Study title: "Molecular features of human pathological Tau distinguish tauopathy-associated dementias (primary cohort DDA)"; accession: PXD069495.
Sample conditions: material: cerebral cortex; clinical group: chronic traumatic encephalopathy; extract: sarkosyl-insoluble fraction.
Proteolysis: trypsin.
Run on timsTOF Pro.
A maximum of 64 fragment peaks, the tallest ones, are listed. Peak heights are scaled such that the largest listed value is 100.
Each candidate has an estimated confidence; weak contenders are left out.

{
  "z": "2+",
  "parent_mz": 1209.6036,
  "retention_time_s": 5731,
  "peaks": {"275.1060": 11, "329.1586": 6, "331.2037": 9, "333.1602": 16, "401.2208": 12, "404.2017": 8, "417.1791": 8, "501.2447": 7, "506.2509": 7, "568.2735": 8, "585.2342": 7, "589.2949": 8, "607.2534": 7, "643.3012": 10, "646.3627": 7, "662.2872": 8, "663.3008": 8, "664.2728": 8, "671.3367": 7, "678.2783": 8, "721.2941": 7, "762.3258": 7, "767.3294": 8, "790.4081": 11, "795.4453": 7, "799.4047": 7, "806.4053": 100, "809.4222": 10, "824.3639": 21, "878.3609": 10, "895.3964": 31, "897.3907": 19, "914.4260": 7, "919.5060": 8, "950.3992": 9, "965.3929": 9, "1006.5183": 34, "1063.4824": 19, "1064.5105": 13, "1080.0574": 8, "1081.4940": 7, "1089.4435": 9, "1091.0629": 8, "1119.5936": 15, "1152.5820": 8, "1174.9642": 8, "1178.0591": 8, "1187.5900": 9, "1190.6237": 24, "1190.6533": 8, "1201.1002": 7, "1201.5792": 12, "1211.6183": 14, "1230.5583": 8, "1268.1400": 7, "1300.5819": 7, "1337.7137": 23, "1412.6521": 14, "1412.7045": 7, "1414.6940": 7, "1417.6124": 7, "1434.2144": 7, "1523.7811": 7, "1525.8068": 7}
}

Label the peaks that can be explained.
331.2037: y(3) +PSK
806.4053: y(7)
919.5060: y(8) +L
1006.5183: y(9) +S
1119.5936: y(10) +I
1190.6533: y(11) +A
1337.7137: y(12) +F
1523.7811: y(14) +SV
1152.5820: y(21)++
333.1602: b(3) +NFA
824.3639: b(7)
895.3964: b(8) +A
1081.4940: b(10) +SV
1412.7045: b(13) +FAI
878.3609: b(8)-NH3
965.3929: b(9)-NH3
1063.4824: b(10)-H2O
1201.1002: precursor-NH3++

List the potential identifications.
NFAAEQYASVFAISLPYTNPSK (0.99)

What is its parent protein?
Tuberin (TSC2, P49815), residues 859 to 880.

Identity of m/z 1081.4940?
You are looking at b(10) at m/z 1081.4940, which corresponds to the first 10 residues (NFAAEQYASV), charge 1+.